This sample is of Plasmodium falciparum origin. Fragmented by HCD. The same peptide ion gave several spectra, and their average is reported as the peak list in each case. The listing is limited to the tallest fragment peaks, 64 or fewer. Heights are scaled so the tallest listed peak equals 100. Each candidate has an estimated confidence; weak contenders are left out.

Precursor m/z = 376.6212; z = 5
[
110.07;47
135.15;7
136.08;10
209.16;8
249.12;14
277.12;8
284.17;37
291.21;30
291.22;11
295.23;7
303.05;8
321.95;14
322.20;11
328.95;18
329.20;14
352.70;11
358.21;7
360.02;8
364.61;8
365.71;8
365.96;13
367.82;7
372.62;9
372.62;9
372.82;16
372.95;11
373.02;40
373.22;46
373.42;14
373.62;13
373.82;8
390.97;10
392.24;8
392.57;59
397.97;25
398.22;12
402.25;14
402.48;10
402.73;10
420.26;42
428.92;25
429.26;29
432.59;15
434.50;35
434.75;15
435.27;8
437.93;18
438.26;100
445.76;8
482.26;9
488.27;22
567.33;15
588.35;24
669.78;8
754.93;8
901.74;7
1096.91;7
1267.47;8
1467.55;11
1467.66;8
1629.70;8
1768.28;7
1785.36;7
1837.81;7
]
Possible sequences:
* (+144.10)-K(+144.10)EIEK(+144.10)DHFEK(+144.10): confident
PTMs: an iTRAQ 4-plex tag on the N-terminus, an iTRAQ 4-plex tag on K1, an iTRAQ 4-plex tag on K5 and an iTRAQ 4-plex tag on K10 | Formula: C74[13C]12H139N19[15N]4O23 | Calculated mass: 1878.0698 Da | Explained intensity: 52% | Bond coverage: 5 of 9
Annotation: b7 3+ 438.26 | b6 3+ 392.57 | imm(H) 110.07 | precursor-NH3 5+ 373.22 | y2 420.26 | precursor-H2O 5+ 373.02 | y3 2+ 284.17 | y1 291.21 | b6 2+ 588.35 | y9 3+ 488.27 | y3 567.33 | y2-H2O 402.25 | int(FE-CO) 249.12 | precursor-NH3 5+ isotope 373.42 | precursor-NH3 5+ 2nd isotope 373.62 | y4 2+ 352.70 | precursor-NH3 5+ 3rd isotope 373.82 | b1 2+ 209.16 | int(FE) 277.12